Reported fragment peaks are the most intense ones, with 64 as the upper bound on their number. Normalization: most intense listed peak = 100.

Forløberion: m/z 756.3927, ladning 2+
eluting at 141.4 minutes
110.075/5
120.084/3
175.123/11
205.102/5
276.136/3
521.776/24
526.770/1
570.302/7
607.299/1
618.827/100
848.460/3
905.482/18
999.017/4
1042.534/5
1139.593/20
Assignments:
848.460 → y8
905.482 → y9 +G
1042.534 → y10 +H
521.776 → y10²⁺
1139.593 → y11 +P
570.302 → y11²⁺
618.827 → y12²⁺ +P
276.136 → b3 +FGA
607.299 → b6 +PPH
526.770 → b11²⁺
Candidate sequences:
- FGAPPHGGLAFGLDR, strong
Mass error: +1.8 ppm | Intensity explained: 86% | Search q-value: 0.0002 | Organism: Pseudomonas putida | Order not shown by the fragments: F1-A3, G8-F11, G12-R15

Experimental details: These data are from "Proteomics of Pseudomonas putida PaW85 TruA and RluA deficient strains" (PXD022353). Sample: Pseudomonas putida KT2440. Sample details: strain: PaW85 (KT2440 isogenic); material: whole cells; genotype: truA deletion; medium: M9 glucose + casamino acids; time: mid-log phase. Digestion of the proteins employed trypsin. Acquired on LTQ Orbitrap XL.